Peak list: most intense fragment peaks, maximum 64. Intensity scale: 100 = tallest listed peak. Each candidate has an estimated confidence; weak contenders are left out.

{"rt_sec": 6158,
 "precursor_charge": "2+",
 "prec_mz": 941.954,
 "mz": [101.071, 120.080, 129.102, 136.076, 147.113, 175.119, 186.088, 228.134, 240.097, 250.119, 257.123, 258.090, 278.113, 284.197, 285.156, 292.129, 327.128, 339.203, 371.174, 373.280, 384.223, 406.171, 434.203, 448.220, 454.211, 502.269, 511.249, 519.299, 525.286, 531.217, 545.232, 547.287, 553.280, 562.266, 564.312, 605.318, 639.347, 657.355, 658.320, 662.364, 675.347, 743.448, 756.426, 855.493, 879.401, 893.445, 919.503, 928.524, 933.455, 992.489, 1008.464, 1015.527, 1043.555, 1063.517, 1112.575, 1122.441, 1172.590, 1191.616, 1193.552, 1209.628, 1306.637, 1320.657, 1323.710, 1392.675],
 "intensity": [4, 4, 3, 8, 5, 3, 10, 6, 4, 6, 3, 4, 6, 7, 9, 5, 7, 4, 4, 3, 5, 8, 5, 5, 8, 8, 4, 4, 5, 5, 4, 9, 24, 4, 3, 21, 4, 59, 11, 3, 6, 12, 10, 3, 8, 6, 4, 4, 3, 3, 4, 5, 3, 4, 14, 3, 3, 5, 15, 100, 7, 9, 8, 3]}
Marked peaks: y1 at 175.119, y7 at 893.445, y8 at 1008.464, y10 at 1193.552, y11 at 1306.637, b2 at 186.088, immonium Q at 101.071, immonium F at 120.080, immonium Y at 136.076
Putative IDs:
1. GQIDYLGQDSFENIQR (probable)
Monoisotopic mass: 1881.8857 Da; Share of listed intensity explained: 11%; Bonds covered: 6 of 15; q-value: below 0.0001; Protein match: Uncharacterized protein (DPMN_139757, A0A9D4G9K4); Residues: 120-135; Measured neutral mass: 1881.893 Da; Stretches of unproven order: G1-Q2, I3-Y5, G7-Q8, S10-Q15
Likely co-fragmented peptide: VGINYQPPC[Carbamidomethyl]VVPGGDLAK, charge 2, m/z 942.49; its peaks: y1 at 147.113, b4 at 384.223, b5 at 547.287, y7 at 657.355, b6 at 675.347, y8 at 756.426, y9 at 855.493, y10 at 1015.527, y11 at 1112.575, y12 at 1209.628

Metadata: The analysed material came from Dreissena rostriformis bugensis. Sample details: material: digestive gland. Proteolysis: trypsin. The data come from Q Exactive HF-X.